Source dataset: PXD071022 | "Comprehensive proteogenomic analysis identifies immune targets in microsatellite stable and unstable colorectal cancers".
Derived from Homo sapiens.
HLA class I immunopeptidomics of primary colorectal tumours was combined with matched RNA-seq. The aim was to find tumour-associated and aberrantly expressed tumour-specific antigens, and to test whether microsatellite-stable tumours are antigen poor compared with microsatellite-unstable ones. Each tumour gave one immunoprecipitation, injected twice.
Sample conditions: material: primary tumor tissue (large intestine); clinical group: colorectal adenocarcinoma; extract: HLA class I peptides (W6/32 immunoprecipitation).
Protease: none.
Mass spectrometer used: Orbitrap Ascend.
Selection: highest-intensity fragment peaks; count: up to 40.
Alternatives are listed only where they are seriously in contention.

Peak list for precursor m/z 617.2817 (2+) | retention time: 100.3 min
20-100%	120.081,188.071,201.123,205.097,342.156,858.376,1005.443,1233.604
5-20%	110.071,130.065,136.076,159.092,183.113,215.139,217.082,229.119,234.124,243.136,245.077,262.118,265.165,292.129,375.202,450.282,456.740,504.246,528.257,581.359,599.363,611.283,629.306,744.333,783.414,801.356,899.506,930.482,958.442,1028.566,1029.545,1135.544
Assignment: DIFNDTSVHW [very strong]
Formula: C56H76N14O18
Calculated monoisotopic mass: 1232.5462 Da
Precursor error: +2.1 ppm
Matched intensity: 55%
Bond coverage: 7 of 9
Stretches of unproven order: D1-I2, S7-V8
Peak labels: imm. H (110.071), imm. F (120.081), imm. W (159.092), a2 (201.123), y1 (205.097), internal DT (217.082), b2 (229.119), internal FN-CO (234.124), internal FN (262.118), y2 (342.156), internal IFN (375.202), y4 (528.257), y5 (629.306), y6 (744.333), y7 (858.376), y8 (1005.443)